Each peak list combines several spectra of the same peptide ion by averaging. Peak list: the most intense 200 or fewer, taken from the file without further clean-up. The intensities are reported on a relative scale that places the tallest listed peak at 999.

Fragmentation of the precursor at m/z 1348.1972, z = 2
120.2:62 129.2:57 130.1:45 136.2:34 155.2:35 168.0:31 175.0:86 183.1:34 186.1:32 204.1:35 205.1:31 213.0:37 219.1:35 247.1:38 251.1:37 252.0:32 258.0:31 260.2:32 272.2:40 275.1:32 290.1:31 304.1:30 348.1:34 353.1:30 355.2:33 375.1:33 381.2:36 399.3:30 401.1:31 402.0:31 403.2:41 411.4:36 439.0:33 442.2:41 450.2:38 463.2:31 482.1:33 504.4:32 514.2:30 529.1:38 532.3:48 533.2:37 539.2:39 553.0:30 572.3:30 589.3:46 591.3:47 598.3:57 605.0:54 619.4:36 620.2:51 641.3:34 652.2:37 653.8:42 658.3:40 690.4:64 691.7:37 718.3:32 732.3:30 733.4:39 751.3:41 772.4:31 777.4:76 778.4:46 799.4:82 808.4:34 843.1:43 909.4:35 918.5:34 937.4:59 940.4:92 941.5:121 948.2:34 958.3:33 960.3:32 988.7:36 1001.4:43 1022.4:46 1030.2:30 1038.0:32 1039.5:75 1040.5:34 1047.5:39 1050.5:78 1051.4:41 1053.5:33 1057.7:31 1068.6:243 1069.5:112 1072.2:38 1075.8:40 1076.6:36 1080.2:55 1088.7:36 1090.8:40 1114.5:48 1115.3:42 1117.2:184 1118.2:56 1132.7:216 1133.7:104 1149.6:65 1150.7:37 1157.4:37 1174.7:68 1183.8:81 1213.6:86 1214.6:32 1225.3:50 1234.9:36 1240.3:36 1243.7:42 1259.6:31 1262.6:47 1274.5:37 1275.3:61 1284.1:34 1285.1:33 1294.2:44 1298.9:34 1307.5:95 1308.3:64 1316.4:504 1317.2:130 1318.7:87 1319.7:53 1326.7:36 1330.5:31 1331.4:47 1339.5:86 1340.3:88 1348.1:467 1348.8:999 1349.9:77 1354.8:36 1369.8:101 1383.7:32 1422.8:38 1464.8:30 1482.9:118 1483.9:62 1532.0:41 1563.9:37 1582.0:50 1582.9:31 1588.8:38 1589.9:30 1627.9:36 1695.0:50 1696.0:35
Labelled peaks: 1068.6 y10, 1117.2 y20 2+, 1482.9 y13, 1069.5 y10 M+1, 1369.8 y12, 940.4 b16-NH3 2+ or b16-H2O 2+, 1339.5 precursor-H2O 2+, 1213.6 b11, 799.4 y8, 1183.8 y11, 1174.7 y21 2+, 120.2 a1, 1483.9 y13 M+1, 129.2 y1-H2O, 1582.0 y14, 1695.0 y15, 1225.3 y22 2+, 1114.5 b10, 532.3 y5, 589.3 y6, 1001.4 b9, 1115.3 b10 M+1, 247.1 b2, 1563.9 y14-H2O, 1627.9 b14, 1326.7 b12, 1696.0 y15 M+1, 219.1 a2, 348.1 b3, 1214.6 b11 M+1, 463.2 b4, 1582.9 y14 M+1, 1464.8 y13-H2O, 572.3 y6-NH3, 732.3 b7-H2O
Putative IDs: {"M[Oxidation]VTDGTENHLVLWDLRPLGLTGNK": "firm"}
Elemental formula: C118H191N33O37S | Theoretical neutral mass: 2694.3799 Da | Share of listed intensity explained: 24% | Stretches of unproven order: M1-V2, G5-H9, L15-R16, P17-L18, L20-K24

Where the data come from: This one is from Zea mays. The peptide ions were fragmented by HCD. Fragment m/z values are accurate only to about 0.5.